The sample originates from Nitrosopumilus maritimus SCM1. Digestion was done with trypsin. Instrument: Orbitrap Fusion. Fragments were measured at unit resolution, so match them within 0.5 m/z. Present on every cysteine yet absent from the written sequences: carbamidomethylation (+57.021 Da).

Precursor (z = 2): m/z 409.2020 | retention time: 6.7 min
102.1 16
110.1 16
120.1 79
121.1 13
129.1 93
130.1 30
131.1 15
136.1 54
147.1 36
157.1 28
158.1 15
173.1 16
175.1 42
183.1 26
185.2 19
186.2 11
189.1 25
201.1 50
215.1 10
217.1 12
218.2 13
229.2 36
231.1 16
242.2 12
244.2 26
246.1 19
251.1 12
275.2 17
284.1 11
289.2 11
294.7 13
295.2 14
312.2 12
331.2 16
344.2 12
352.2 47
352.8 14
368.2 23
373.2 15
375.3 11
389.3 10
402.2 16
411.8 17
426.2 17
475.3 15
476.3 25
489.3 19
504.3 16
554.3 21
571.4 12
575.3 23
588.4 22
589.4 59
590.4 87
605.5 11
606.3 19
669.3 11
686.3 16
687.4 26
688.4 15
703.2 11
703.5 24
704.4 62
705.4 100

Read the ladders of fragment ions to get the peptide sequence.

The 2+ precursor ion, m/z 409.2020, has neutral mass 816.389 Da.

Beginning at water plus a proton (19.018), read the y ions from the C-terminus:
y1 147.1: +128.1 = K/Q
y2 244.2: +97.1 = P
y3 373.2: +129.0 = E
y5 589.4: +216.2 = tentatively D + T, or E + S, order unknown
y6 704.4: +115.0 = D
End of the y ladder to MH+: 113.0 = L/I

Partial sequence: LD<gap 216.2>EP(K/Q). Any L could be I.

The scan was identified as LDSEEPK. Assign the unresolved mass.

The gap of 216.2 is SE, calculated 216.075.
Its calculated mass is 816.387 Da, and the precursor gives 816.389.

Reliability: high, 99%
Ions assigned:
129.1	y1-18
147.1	y1
201.1	a2
229.2	b2
244.2	y2
295.2	y5(2+)
352.8	y6(2+)
373.2	y3
589.4	y5
686.3	y6-18
704.4	y6